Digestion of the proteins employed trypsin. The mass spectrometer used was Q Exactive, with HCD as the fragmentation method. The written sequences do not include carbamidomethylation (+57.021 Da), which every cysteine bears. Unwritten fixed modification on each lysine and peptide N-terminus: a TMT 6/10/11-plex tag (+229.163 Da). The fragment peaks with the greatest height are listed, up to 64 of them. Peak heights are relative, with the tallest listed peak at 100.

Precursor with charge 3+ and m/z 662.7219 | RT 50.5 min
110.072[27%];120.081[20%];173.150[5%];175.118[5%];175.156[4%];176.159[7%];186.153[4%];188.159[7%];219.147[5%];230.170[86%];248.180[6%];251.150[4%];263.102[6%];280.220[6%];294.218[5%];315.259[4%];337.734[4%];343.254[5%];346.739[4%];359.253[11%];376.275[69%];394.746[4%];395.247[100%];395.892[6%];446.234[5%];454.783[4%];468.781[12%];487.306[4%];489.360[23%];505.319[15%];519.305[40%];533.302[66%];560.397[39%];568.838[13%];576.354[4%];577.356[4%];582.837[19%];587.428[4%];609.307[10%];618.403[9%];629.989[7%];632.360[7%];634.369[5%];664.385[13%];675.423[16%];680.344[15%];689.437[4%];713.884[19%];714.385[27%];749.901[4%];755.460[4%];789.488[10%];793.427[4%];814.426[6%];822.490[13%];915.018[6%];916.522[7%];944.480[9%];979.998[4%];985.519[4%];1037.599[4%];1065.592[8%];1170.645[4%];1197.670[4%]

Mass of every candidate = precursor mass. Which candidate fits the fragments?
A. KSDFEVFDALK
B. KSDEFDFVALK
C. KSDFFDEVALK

Best fit: A

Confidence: almost certain, 99%
Assigned peaks: 120.08 -> F immonium | 230.17 -> cleaved tag | 263.10 -> int(DF) | 294.22 -> b1²⁺ | 337.73 -> b2²⁺ | 376.28 -> y1 | 395.25 -> b3²⁺ | 468.78 -> b4²⁺ | 489.36 -> y2 | 533.30 -> b5²⁺ | 560.40 -> y3 | 582.84 -> b6²⁺ | 587.43 -> b1 | 675.42 -> y4 | 713.88 -> b8²⁺ | 714.39 -> b8²⁺ M+1 | 789.49 -> b3 | 822.49 -> y5 | 1037.60 -> a5 | 1065.59 -> b5 | 1197.67 -> y8